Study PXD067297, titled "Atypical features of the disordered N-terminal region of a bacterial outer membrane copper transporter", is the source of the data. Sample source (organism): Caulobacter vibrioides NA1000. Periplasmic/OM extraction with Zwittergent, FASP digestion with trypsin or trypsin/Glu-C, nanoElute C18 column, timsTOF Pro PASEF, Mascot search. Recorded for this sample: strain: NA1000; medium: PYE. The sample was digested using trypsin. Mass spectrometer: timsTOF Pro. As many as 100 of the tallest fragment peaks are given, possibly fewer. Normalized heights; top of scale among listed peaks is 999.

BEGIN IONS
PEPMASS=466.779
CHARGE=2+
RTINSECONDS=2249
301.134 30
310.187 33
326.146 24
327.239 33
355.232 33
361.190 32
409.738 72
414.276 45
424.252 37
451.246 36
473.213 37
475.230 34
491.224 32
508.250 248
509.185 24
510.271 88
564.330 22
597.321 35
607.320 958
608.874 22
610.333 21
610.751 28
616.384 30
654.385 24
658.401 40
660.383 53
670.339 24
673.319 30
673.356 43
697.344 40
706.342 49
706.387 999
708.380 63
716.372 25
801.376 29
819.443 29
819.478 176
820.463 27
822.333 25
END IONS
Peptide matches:
  ILVVFEGR (0.99)
Chemical formula: C44H73N11O11
Cleavages seen: 5 of 7
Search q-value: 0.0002
Protein match: ADP/GDP-polyphosphate phosphotransferase (ppk2, A0A0H3CBT8)
Taxon: Caulobacter vibrioides
Stretches of unproven order: E6-R8
Explained peaks: 706.387: y6+ | 607.320: y5+ | 508.250: y4+ | 819.478: y7+ | 361.190: y3+ | 491.224: y4-NH3+